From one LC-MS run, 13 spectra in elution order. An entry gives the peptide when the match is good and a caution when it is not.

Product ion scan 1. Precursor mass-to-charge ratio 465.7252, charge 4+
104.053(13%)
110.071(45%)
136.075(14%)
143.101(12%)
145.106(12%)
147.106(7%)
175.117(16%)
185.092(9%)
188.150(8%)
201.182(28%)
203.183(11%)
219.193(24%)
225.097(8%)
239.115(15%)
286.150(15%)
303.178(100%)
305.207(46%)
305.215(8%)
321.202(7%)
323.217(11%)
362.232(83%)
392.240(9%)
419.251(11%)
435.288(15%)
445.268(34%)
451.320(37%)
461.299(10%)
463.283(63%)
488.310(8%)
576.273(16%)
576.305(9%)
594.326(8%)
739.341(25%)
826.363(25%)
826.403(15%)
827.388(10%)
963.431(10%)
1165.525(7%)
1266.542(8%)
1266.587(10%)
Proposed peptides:
1. (+304.21)-GTMTTTHSYTGDQR, probability 0.99
Annotated peaks:
- y2, 303.178
- b1, 362.232
- b2, 463.283
- Imm-H, 110.071
- b2-H2O, 445.268
- y6, 739.341
- y7, 826.363
- y5, 576.273
- y1, 175.117
- a2, 435.288
- y2-NH3, 286.150
- internal TH, 239.115
- Imm-Y, 136.075
- Imm-M, 104.053
- y11, 1266.587
- y8, 963.431
- b3-H2O, 576.305
- intact tag, 305.215
- internal HS, 225.097
- b3, 594.326
- y10, 1165.525

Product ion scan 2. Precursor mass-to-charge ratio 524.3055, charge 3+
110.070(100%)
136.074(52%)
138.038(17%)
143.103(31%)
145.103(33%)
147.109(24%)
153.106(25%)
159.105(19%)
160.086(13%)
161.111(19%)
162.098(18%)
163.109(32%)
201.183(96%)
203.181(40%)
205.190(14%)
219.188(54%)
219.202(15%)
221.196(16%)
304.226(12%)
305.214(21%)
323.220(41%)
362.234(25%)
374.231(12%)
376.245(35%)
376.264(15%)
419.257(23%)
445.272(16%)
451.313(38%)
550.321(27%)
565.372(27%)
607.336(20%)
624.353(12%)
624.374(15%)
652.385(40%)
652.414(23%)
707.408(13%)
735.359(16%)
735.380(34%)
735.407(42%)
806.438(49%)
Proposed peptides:
1. (+304.21)-ASSGQAISGGK(+304.21), probability 0.99
Annotated peaks:
- b6, 806.438
- b5, 735.407
- y4, 652.385
- y1, 451.313
- b1, 376.245
- y3, 565.372
- b3, 550.321
- intact tag, 305.214
- b4, 607.336
- b2-H2O, 445.272
- y5-H2O++, 374.231

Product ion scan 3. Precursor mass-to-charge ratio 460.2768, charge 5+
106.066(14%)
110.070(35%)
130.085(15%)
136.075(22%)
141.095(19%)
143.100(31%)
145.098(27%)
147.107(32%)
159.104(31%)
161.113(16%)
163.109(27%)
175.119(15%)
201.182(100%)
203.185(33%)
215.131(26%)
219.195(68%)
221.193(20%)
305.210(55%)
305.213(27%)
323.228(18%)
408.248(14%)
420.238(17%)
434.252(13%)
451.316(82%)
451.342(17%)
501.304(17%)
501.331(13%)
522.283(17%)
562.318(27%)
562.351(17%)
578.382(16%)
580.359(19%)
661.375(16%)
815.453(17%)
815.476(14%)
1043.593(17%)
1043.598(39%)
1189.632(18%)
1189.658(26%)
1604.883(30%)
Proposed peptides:
1. (+304.21)-GRPAELDEK(+304.21)LEK(+304.21), probability 0.90
Annotated peaks:
- y1, 451.316
- intact tag, 305.213
- y2, 580.359
- b2-NH3, 501.304
- b7++, 522.283
- y2-H2O, 562.351
- b7, 1043.593
- b5, 815.476

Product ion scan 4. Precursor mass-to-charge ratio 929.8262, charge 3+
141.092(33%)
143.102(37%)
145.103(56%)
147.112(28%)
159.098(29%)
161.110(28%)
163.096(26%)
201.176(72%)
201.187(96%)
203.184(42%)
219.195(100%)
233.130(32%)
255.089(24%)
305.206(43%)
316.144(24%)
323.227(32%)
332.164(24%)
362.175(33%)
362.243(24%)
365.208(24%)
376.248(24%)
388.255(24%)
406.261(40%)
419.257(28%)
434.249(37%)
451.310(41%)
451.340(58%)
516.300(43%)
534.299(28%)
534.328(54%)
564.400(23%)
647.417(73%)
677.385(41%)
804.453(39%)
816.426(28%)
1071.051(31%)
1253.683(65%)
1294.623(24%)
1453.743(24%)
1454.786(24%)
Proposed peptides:
1. (+304.21)-TQLPYTYYSLPYC(+57.02)RPEK(+304.21), probability 0.90
Annotated peaks:
- b3, 647.417
- y7, 1253.683
- b2, 534.328
- b2-H2O, 516.300
- y1, 451.310
- b1, 406.261
- y14++, 1071.051

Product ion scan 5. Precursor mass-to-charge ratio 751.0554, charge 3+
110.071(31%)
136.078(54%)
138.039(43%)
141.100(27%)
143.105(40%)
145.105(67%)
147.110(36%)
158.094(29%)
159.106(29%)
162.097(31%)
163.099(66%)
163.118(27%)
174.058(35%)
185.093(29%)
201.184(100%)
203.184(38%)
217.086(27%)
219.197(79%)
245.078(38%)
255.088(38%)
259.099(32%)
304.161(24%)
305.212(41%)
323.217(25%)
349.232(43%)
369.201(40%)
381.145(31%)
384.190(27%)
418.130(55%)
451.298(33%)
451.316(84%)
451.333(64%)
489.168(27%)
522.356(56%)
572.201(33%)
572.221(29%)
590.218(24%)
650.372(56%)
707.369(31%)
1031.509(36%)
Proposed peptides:
1. (+42.01)-MEDATAAATTPTANVLEAK(+304.21), probability 0.90
Annotated peaks:
- y1, 451.316
- y2, 522.356
- b3, 418.130
- intact tag, 305.212
- b1, 174.058
- b5-H2O, 572.201
- b4, 489.168
- b5, 590.218

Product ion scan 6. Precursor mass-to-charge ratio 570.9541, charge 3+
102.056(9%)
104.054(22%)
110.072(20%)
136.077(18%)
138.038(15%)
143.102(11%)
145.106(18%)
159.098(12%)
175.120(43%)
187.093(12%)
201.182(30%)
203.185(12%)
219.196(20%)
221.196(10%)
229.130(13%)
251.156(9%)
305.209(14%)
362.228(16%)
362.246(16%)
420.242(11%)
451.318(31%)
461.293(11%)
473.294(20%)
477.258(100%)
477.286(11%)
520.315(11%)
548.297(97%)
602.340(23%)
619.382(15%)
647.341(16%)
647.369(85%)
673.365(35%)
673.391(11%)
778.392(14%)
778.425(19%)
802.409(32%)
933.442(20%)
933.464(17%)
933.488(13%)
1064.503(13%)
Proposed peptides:
1. (+304.21)-GDAVMMEAENLAR, probability 0.99
Annotated peaks:
- b2, 477.258
- b3, 548.297
- b4, 647.369
- y1, 175.120
- y6, 673.365
- y7, 802.409
- Imm-M, 104.054
- y8, 933.442
- b1, 362.228
- b5, 778.392
- y2-NH3, 229.130
- y9, 1064.503
- Imm-E, 102.056

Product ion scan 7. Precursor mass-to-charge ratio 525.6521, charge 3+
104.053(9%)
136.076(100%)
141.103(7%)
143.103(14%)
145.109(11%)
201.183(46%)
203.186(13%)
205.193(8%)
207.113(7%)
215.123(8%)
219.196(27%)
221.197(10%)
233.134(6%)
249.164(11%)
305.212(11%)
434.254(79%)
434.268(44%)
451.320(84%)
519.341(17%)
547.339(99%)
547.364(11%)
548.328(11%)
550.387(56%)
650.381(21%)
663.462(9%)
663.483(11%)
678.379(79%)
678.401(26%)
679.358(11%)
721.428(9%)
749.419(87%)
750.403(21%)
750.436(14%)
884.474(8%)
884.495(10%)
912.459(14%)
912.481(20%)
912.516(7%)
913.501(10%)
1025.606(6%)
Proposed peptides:
1. (+304.21)-ELMAYLVK(+304.21), probability 0.99
Annotated peaks:
- Imm-Y, 136.076
- b2, 547.339
- b4, 749.419
- y1, 451.320
- b1, 434.254
- b3, 678.379
- y2, 550.387
- a3, 650.381
- b5, 912.481
- a2, 519.341
- intact tag, 305.212
- y3, 663.462
- Imm-M, 104.053

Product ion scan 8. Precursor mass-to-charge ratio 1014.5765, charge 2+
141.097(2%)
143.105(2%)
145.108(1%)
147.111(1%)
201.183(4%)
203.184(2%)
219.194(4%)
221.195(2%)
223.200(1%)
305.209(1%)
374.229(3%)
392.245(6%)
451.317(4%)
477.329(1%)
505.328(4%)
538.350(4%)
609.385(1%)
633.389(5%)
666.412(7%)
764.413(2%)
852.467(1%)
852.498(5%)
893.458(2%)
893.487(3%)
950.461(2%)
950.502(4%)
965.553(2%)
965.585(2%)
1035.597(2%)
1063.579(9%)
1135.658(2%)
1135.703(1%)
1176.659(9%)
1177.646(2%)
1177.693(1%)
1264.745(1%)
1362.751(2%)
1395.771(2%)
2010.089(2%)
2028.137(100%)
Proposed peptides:
1. (+304.21)-SIQMEGLLWGASK(+304.21), probability 0.99
Annotated peaks:
- precursor, 2028.137
- b7, 1063.579
- b8, 1176.659
- y4, 666.412
- b1, 392.245
- b3, 633.389
- y5, 852.498
- b6, 950.502
- y2, 538.350
- b2, 505.328
- y1, 451.317
- b5, 893.458
- b9, 1362.751
- b4, 764.413
- y10, 1395.771
- y6, 965.585
- y8, 1135.658
- y3, 609.385
- y9, 1264.745
- a2, 477.329

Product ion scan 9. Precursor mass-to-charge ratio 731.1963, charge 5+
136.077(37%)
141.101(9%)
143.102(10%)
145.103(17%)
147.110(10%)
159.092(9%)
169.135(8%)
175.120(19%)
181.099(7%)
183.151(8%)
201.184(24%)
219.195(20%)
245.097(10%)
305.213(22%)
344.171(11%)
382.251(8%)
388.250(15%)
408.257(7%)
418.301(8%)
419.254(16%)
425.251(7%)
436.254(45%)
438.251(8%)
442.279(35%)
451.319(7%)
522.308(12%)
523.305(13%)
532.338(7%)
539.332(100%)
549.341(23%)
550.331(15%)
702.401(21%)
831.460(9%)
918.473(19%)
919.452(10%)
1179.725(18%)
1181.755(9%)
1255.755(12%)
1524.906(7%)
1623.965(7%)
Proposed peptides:
1. (+304.21)-NIYQK(+304.21)PVLPVGQLPTTGFAGGEDNDAWR, probability 0.60
Annotated peaks:
- Imm-Y, 136.077
- intact tag, 305.213
- y1, 175.120
- b16++, 1179.725
- b1, 419.254
- b5, 1255.755
- y2-NH3, 344.171
- Imm-W, 159.092
- y2++, 181.099
- b2, 532.338

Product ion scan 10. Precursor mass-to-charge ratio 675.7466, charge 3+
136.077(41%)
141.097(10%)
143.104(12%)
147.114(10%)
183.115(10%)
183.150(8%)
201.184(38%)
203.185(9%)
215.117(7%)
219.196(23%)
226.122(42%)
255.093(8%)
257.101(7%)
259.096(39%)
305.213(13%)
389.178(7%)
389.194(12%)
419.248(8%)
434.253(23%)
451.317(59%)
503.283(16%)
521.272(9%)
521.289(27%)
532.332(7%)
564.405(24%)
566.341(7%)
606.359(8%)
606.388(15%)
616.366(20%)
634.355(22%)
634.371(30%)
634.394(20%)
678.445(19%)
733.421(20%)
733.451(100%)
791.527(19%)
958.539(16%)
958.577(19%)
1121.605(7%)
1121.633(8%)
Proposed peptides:
1. (+304.21)-ESIVPQYILNLK(+304.21), probability 0.99
Annotated peaks:
- b4, 733.451
- y1, 451.317
- Imm-Y, 136.077
- b3, 634.371
- b2, 521.289
- y2, 564.405
- b1, 434.253
- b3-H2O, 616.366
- y3, 678.445
- y4, 791.527
- b6, 958.539
- b2-H2O, 503.283
- a3, 606.388
- intact tag, 305.213
- b7, 1121.605

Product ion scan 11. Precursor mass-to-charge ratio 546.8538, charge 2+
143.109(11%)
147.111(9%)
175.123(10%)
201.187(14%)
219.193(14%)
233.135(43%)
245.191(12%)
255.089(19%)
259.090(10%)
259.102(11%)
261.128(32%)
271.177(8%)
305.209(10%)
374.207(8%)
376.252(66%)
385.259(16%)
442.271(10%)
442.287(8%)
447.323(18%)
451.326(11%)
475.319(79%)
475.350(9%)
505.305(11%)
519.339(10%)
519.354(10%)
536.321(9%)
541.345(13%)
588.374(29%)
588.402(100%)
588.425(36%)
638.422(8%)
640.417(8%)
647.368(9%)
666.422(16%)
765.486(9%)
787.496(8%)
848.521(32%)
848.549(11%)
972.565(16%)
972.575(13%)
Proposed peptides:
1. (+304.21)-AVIPYLI, probability 0.45
2. (+304.21)-AVIPYIL, probability 0.45
Mass alone cannot separate the I and L versions.
Annotated peaks under the best match:
- b3, 588.402
- b2, 475.319
- b1, 376.252
- b5, 848.521
- a2, 447.323
- y4, 505.305
- internal IPY, 374.207

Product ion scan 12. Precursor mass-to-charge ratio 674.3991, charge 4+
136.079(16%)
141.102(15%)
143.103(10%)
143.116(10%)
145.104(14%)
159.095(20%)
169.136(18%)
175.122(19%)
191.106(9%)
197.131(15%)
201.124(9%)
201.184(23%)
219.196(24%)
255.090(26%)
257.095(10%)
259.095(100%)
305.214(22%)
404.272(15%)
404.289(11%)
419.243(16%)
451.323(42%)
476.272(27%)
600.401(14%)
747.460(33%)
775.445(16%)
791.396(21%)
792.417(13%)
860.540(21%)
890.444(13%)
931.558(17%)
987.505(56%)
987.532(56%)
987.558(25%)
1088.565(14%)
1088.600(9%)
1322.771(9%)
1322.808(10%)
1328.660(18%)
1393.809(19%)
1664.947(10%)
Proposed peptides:
1. (+304.21)-VLTELAVDGVASGVDIK(+304.21)PFR, probability 0.90
Annotated peaks:
- b4, 747.460
- intact tag, 305.214
- b5, 860.540
- y1, 175.122
- y10, 1393.809
- y3, 419.243
- y12++, 775.445
- b3-H2O, 600.401
- y13, 1664.947
- y9, 1322.771

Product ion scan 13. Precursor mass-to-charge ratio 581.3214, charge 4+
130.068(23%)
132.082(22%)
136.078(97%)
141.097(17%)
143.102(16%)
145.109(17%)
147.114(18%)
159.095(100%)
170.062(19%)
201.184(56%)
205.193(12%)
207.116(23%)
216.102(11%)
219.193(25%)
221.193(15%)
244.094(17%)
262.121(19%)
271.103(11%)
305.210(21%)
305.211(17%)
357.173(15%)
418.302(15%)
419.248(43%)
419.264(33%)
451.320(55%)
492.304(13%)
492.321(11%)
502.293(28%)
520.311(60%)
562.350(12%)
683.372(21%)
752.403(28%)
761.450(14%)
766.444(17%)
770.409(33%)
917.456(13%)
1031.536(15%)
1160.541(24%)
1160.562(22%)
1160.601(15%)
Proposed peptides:
1. (+304.21)-NTYSFNELVALWEK(+304.21), probability 0.99
Annotated peaks:
- Imm-W, 159.095
- Imm-Y, 136.078
- b2, 520.311
- y1, 451.320
- b1, 419.248
- b4, 770.409
- b2-H2O, 502.293
- b4-H2O, 752.403
- b7, 1160.562
- b3, 683.372
- internal FN, 262.121
- internal NE, 244.094
- y3, 766.444
- b6, 1031.536
- a2, 492.304
- b5, 917.456
- y2-H2O, 562.350

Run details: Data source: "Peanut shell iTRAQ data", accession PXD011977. The sample derives from Arachis hypogaea. Protease: trypsin. The instrument was TripleTOF 5600.